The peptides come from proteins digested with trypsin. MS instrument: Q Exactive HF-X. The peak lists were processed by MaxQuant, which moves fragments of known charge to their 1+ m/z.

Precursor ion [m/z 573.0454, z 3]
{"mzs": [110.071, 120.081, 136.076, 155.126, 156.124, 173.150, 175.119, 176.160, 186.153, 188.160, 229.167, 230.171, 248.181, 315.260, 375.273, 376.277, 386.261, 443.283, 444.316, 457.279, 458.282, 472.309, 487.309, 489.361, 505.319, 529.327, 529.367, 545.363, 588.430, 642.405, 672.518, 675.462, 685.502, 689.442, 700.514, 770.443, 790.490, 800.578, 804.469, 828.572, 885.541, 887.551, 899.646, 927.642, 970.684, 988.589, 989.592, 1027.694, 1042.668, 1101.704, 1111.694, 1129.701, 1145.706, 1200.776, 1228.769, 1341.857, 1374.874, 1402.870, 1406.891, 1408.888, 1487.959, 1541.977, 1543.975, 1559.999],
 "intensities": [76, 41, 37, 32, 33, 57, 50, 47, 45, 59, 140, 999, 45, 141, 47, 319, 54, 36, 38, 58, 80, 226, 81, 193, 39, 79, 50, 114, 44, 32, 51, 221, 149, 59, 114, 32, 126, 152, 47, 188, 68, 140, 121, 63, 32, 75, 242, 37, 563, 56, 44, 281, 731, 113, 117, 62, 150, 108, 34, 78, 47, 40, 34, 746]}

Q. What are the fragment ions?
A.
| m/z | ion |
|---|---|
| 376.277 | y1 +K[TMT6plex] |
| 489.361 | y2 +L |
| 588.430 | y3 +V |
| 675.462 | y4 +S |
| 790.490 | y5 +D |
| 1374.874 | y8 +K[TMT6plex]QV |
| 700.514 | b2 +[TMT6plex]-IK[TMT6plex] |
| 828.572 | b3 +Q |
| 927.642 | b4 +V |
| 1042.668 | b5 +D |
| 1129.701 | b6 +S |
| 1228.769 | b7 +V |
| 1341.857 | b8 +L |
| 1111.694 | b6-H2O |
| 315.260 | a1 |
| 672.518 | a2 |
| 800.578 | a3 |
| 899.646 | a4 |
| 1101.704 | a6 |
| 1200.776 | a7 |
| 230.171 | intact tag |

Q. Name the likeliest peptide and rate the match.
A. [TMT6plex]-IK[TMT6plex]QVDSVLK[TMT6plex]
Est. probability: 0.99